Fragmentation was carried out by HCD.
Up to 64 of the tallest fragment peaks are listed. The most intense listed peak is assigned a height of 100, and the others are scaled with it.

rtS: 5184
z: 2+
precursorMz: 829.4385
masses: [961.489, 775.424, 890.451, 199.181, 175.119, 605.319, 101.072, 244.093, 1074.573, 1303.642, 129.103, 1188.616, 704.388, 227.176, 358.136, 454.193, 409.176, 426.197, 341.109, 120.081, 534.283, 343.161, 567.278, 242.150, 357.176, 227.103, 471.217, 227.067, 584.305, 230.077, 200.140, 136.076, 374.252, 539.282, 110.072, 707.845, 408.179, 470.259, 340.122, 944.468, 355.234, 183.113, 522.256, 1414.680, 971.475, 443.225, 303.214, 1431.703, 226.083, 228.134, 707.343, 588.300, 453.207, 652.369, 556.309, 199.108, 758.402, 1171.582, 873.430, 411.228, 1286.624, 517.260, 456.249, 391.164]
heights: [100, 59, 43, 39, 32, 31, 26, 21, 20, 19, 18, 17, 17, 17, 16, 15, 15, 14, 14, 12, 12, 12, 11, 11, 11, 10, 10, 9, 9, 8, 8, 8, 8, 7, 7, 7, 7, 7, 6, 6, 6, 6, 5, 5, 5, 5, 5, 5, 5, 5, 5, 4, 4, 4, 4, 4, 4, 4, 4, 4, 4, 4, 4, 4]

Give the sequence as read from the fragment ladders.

In neutral form, the 2+ precursor at m/z 829.4385 has a mass of 1656.862 Da.

y ladder (C-terminus first), start = water + proton (19.018):
y1 175.119: +156.101 = R
y2 303.214: +128.095 = K
y3 374.252: +71.038 = A
y4 534.283: +160.031 = C(+57.02)
y5 605.319: +71.036 = A
y6 704.388: +99.069 = V
y7 775.424: +71.036 = A
y8 890.451: +115.027 = D
y9 961.489: +71.038 = A
y10 1074.573: +113.084 = L/I
y11 1188.616: +114.043 = N
y12 1303.642: +115.026 = D
y13 1431.703: +128.061 = Q
From: last y ion; to: whole peptide (MH+); difference: 226.17 = a mass that would fit L/I + L/I

b ions, from the N-terminus, starting at a proton (1.007):
b2 227.176: +226.169 = a mass that would fit L/I + L/I
b3 355.234: +128.058 = Q
b4 470.259: +115.025 = D
b5 584.305: +114.046 = N

From these steps alone: <226.169>QDNLADAVAC(cam)AKR. Any L could be I.

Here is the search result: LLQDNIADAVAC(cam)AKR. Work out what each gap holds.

The gap of 226.169 is LL, calculated 226.168.
Its calculated mass is 1656.862 Da, and the precursor gives 1656.862.

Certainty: 99%
Annotation:
175.119 y1
303.214 y2
374.252 y3
534.283 y4
605.319 y5
704.388 y6
775.424 y7
890.451 y8
961.489 y9
1074.573 y10
1188.616 y11
1303.642 y12
1431.703 y13
227.176 b2
355.234 b3
470.259 b4
584.305 b5
517.260 y4-NH3
758.402 y7-NH3
873.430 y8-NH3
944.468 y9-NH3
1171.582 y11-NH3
1286.624 y12-NH3
1414.680 y13-NH3
707.343 y13-H2O^2
707.845 y13-NH3^2
567.278 b5-NH3
199.181 a2
556.309 a5
200.140 int(AK)
228.134 int(NI)
230.077 int(DN)
242.150 int(LQ)
244.093 int(QD)
343.161 int(DNI)
357.176 int(LQD)
358.136 int(QDN)
471.217 int(LQDN)
101.072 immonium Q